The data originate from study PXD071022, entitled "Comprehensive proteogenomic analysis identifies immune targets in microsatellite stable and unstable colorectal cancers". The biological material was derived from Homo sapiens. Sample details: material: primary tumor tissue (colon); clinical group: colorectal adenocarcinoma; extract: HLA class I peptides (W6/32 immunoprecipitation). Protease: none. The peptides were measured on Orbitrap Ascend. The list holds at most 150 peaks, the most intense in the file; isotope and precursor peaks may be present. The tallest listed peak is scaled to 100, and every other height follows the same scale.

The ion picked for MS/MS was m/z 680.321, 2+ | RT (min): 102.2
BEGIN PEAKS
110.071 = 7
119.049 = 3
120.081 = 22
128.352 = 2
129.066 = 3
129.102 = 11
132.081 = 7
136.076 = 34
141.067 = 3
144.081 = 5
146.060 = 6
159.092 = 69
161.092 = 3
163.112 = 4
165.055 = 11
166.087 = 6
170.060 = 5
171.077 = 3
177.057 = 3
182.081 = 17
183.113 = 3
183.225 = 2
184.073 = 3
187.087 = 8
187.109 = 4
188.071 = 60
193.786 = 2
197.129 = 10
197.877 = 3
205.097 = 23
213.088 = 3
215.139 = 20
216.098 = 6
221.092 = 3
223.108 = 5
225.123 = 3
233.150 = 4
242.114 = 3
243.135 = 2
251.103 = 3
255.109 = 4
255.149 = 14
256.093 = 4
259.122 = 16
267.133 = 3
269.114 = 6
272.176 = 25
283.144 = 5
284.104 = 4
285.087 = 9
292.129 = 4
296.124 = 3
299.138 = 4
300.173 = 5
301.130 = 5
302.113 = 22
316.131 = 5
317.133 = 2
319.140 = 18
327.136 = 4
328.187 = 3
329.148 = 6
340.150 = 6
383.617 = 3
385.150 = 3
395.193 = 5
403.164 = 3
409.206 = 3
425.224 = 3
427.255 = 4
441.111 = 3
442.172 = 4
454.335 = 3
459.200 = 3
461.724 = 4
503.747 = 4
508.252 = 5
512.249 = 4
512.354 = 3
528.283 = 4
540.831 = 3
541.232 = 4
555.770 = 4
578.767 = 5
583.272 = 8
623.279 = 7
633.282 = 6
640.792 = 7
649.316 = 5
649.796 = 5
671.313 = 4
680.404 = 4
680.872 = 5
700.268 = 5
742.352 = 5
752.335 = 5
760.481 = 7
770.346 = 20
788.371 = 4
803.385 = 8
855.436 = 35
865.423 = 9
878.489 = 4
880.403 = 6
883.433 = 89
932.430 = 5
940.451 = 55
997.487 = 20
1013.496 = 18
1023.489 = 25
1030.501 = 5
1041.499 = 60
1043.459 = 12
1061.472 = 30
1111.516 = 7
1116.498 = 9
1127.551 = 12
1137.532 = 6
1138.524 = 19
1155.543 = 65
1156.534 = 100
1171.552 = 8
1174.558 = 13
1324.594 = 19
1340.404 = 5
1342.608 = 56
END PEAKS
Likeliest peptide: TSYRDFLGTNW
Conf.: firm
PTMs: none; Molecular formula: C62H86N16O19; Bonds covered: 8 of 10; Protein's organism: Homo sapiens; Neutral mass: 1358.627 Da
Fragment assignments:
- 883.433: b7
- 159.092: immonium W
- 1155.543: b10
- 1041.499: b9
- 940.451: b8
- 855.436: a7
- 136.076: immonium Y
- 1023.489: b9-H2O
- 205.097: y1
- 120.081: immonium F
- 302.113: y2-NH3
- 770.346: b6
- 1138.524: b10-NH3
- 319.140: y2
- 1127.551: a10
- 865.423: b7-H2O
- 1171.552: y9
- 187.087: y1-H2O
- 623.279: b5
- 216.098: int TN
- 1137.532: b10-H2O
- 508.252: b4
- 742.352: a6
- 223.108: int SY-CO
- 752.335: b6-H2O
- 301.130: y2-H2O
- 671.313: prec-H2O++
- 512.249: b9-H2O++
- 461.724: b8-H2O++
- 251.103: int SY
- 459.200: y4-H2O
- 403.164: y3-NH3
- 171.077: b2-H2O
- 161.092: a2